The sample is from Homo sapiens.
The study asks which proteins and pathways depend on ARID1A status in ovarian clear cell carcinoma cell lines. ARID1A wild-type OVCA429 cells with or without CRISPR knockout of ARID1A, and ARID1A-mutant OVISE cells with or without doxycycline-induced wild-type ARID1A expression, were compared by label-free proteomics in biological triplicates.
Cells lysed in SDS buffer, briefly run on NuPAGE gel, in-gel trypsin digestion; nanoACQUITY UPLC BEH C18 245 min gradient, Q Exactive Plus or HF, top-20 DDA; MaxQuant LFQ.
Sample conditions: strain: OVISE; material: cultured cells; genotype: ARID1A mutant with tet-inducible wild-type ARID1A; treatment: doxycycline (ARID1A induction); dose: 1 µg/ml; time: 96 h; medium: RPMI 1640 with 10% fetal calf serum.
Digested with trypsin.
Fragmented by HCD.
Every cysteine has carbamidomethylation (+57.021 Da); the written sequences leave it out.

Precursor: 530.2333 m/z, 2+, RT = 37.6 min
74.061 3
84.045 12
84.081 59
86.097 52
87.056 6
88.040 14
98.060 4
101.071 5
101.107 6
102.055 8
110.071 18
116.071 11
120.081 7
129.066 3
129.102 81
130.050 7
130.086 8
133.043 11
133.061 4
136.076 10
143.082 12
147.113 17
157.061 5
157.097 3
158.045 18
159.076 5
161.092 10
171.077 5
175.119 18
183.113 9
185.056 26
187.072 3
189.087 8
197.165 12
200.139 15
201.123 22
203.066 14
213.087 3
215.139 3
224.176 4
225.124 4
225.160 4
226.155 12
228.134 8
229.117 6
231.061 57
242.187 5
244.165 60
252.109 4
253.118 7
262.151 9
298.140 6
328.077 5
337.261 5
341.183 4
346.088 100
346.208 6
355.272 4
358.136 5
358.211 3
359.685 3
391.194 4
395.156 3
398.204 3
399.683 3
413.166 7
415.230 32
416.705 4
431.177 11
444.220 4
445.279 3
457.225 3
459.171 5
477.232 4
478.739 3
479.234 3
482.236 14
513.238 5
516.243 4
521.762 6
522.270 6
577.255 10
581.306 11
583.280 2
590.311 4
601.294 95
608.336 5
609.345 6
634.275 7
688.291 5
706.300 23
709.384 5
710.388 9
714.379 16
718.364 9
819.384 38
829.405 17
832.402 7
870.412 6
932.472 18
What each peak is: 147.113 y_1+; 244.165 y_2+; 358.211 y_3+; 415.230 y_4+; 601.294 y_6+; 714.379 y_7+; 829.405 y_8+; 231.061 b_2+; 346.088 b_3+; 459.171 b_4+; 129.102 y_1-H2O+; 130.086 y_1-NH3+; 226.155 y_2-H2O+; 341.183 y_3-NH3+; 398.204 y_4-NH3+; 583.280 y_6-H2O+; 328.077 b_3-H2O+; 88.040 a_1+; 203.066 a_2+; 431.177 a_4+; 358.136 internal ADGN; 84.081 Imm-K-NH3; 86.097 Imm-L/I; 87.056 Imm-N; 101.107 Imm-K
Interpretation: N(+0.98)DDIADGNPK
Match probability: 99%
Not ruled out: none close
Modified residues: deamidation on N1 | Molecular formula: C42H66N12O20 | Matched intensity: 54% | Cleavages seen: 7 of 9